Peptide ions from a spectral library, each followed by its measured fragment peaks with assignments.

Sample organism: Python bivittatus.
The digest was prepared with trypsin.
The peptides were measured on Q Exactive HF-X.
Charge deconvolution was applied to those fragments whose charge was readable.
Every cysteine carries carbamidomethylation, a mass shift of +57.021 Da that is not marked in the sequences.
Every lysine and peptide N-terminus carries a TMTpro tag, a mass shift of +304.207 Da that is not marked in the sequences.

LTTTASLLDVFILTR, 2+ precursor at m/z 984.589
110.0716 37
120.0809 38 imm(F)
155.0703 43
175.1190 56 y1
230.1705 53
232.1774 23
300.4616 29
305.2143 77 tag ion
389.2494 25 y3
390.3037 55 a1
418.2980 130 b1
451.3204 60
519.3458 47 b2
567.0006 16
580.3624 19
610.8558 18
620.3914 17 b3
721.4479 19 b4
748.4706 207 y6
793.4803 18
861.4968 20 b6-H2O
879.5115 44 b6
891.5684 18
963.0778 24
976.0826 33 precursor-NH3²⁺
1176.6996 68 y10
1220.7074 71 b9
1247.7356 61 y11
1300.6880 17
1320.7793 18
1349.7860 30
1449.8317 61 y13
1483.0835 17
1520.8364 16
1550.8679 17 y14
1551.8815 142
1797.0233 23
1808.0363 355
1813.0496 644
1969.1718 999
Match probability: 99%

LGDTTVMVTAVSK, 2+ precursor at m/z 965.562
230.1702 375
233.1801 120
305.2143 308 tag ion
323.2249 116
388.2877 126
390.3037 127 a1
418.2985 393 b1
451.3199 506 y1
475.3197 95 b2
538.3522 753 y2
590.3469 522 b3
637.4206 267 y3
691.3950 165 b4
708.4570 253 y4
774.4318 101 b5-H2O
792.4423 304 b5
809.5053 434 y5
863.5154 90 a6
873.5000 127 b6-H2O
891.5109 541 b6
908.5734 228 y6
1022.5504 604 b7
1039.6140 272 y7
1121.6196 426 b8
1138.6796 109 y8
1205.6566 72
1222.6647 194 b9
1240.7299 54
1274.7333 52
1276.6971 151
1293.7050 134 b10
1340.7799 154 y10
1392.7747 191 b11
1480.8046 61
1512.8260 145 y12
1701.9563 82
1756.9811 79
1769.9817 311
1775.0002 999
1913.1071 133
Match probability: 99%